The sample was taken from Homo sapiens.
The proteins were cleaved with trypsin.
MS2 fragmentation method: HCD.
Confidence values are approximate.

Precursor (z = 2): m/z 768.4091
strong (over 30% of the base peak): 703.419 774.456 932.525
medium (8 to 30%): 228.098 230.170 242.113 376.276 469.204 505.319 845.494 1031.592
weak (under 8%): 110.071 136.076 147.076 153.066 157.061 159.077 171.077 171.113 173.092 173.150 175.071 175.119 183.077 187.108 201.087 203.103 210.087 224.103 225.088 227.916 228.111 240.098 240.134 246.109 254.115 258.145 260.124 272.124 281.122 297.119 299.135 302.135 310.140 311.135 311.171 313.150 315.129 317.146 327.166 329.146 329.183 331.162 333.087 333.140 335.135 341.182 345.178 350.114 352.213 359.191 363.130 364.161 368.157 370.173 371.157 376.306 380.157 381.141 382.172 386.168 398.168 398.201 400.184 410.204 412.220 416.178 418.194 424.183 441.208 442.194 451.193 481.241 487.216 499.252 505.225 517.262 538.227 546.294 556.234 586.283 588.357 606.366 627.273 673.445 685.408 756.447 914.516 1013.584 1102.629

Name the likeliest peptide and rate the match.
SSASTAVSAAPTEK(+229.16) (secure)

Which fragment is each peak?
mz,ion
147.076,a2+
157.061,b2-H2O+
159.077,SA internal
171.113,AV internal
173.092,TA internal
175.071,b2+
187.108,VS internal
228.098,b3-H2O+
230.170,intact tag
240.134,AAP internal
242.113,AST-H2O internal
246.109,b3+
258.145,AVS internal
260.124,AST internal
315.129,b4-H2O+
327.166,SAAP internal
329.183,AVSA internal
331.162,ASTA internal
333.140,b4+
341.182,AAPT internal
359.191,STAV internal
376.276,y1+
416.178,b5-H2O+
487.216,b6-H2O+
505.225,b6+
505.319,y2+
586.283,b7-H2O+
588.357,y3-H2O+
606.366,y3+
685.408,y4-H2O+
703.419,y4+
756.447,y5-H2O+
774.456,y5+
845.494,y6+
914.516,y7-H2O+
932.525,y7+
1013.584,y8-H2O+
1031.592,y8+
1102.629,y9+